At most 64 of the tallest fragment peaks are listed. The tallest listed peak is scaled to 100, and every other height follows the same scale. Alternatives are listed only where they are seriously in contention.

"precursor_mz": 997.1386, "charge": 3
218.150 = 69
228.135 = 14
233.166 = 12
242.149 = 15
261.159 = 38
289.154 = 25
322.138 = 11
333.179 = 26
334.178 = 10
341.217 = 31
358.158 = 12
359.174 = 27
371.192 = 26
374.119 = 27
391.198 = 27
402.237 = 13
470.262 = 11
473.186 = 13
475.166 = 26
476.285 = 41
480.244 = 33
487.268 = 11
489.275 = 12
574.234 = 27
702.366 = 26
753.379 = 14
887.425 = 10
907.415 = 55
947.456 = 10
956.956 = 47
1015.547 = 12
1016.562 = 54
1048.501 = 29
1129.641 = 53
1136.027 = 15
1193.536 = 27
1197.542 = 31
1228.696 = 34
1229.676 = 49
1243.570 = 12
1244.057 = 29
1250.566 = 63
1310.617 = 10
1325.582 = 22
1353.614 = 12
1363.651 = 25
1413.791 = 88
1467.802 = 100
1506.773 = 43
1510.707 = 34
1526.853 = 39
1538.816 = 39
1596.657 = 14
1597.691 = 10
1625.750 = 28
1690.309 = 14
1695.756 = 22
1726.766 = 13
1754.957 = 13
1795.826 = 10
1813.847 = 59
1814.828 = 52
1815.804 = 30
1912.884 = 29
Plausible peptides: {"GILGYTDEEVVSTDFLSDTH(cam)SSVFDAK": "probable, 90%"}
Matched intensity: 37%
Source protein: Glyceraldehyde-3-phosphate dehydrogenase 2 (Gapdh2, P07487)
Position in protein: 269-295
Precursor neutral mass: 2988.394 Da
Order taken from the database: G1-L3, T6-V10, S17-D18, S21-V23, A26-K27
Peaks accounted for: y2+ 218.150; int GYT 322.138; y3+ 333.179; int LGY 334.178; b4+ 341.217; int DEE 374.119; int DEEV 473.186; int TDEE 475.166; y4+ 480.244; y7+ 753.379; y16++ 907.415; y8+ 947.456; y17++ 956.956; y9+ 1048.501; y22++ 1243.570; y11+ 1250.566; y24++ 1353.614; y12+ 1363.651; y13+ 1510.707; y14+ 1625.750; y15+ 1726.766; y16-H2O+ 1795.826; y16+ 1813.847; y17+ 1912.884

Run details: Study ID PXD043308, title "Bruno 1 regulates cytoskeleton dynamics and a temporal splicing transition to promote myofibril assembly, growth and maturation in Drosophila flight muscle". The origin of the sample is Drosophila melanogaster. Conditions of this sample: material: flight muscle. The sample was digested using trypsin. Spectra were recorded on Q Exactive HF using HCD fragmentation.